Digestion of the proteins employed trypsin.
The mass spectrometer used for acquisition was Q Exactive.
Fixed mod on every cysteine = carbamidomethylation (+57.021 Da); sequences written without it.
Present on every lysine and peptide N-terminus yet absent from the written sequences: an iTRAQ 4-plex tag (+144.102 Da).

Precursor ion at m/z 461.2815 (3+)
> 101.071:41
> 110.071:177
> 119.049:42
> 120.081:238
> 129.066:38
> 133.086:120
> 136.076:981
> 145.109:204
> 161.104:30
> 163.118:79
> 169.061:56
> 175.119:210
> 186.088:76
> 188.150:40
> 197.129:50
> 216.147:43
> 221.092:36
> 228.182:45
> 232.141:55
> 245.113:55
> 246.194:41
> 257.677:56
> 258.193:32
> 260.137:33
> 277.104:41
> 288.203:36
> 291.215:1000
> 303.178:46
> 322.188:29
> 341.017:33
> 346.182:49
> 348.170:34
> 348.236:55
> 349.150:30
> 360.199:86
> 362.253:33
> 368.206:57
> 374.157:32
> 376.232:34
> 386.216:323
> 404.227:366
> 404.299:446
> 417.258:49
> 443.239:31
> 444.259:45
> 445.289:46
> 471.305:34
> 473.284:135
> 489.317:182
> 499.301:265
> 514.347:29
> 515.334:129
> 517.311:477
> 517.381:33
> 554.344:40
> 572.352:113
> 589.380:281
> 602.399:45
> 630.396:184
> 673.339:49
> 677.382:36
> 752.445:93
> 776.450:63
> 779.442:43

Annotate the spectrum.
- 101.071: immonium Q
- 136.076: immonium Y
- 145.109: intact tag
- 186.088: internal GQ
- 188.150: a(1)
- 216.147: b(1)
- 221.092: internal YG
- 291.215: y(1)
- 303.178: b(2)
- 349.150: internal YGQ
- 376.232: a(3)
- 386.216: b(3)-H2O
- 404.227: b(3)
- 404.299: y(2)
- 489.317: a(4)
- 499.301: b(4)-H2O
- 514.347: y(3)-H2O
- 515.334: y(3)-NH3
- 517.311: b(4)
- 572.352: y(4)-NH3
- 589.380: y(4)
- 602.399: a(5)
- 630.396: b(5)
- 752.445: y(5)

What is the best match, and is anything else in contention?
ASTLLYGQLK
Est. probability: 99%

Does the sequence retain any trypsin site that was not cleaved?
There are none.

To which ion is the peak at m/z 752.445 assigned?
The annotation at m/z 752.445 is y(5), which stands for the last 5 residues (YGQLK), charge 1+.

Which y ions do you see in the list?
y1, y2, y4 and y5.

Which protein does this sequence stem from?
DnaJ homolog subfamily C member 10 (Dnajc10, Q9DC23), residues 493 to 502.